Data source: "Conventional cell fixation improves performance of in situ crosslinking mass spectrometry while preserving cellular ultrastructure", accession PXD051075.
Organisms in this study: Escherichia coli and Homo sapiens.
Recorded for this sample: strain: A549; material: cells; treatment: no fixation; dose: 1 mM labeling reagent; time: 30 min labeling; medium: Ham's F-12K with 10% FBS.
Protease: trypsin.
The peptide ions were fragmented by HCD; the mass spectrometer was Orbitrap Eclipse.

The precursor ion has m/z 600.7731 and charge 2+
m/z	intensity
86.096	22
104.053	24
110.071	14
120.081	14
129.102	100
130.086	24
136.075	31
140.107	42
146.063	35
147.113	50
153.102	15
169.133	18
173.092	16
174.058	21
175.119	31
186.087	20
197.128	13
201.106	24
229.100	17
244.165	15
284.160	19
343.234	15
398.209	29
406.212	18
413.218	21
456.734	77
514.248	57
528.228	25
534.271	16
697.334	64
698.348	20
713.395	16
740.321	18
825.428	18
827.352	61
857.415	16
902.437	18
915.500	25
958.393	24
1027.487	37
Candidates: {"(+42.01)-MDSKYQC(+57.02)VK": "99%"}
Modifications: acetylation on the N-terminus and carbamidomethylation on C7 | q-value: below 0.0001 | Neutral mass: 1199.532 Da | Order taken from the database: C7-V8
Matched peaks:
104.053: imm(M)
129.102: y1-H2O
130.086: y1-NH3
136.075: imm(Y)
146.063: a1
147.113: y1
174.058: b1
406.212: y3
413.218: y6 2+
456.734: y7 2+
514.248: y8 2+
534.271: y4
697.334: y5
825.428: y6
1027.487: y8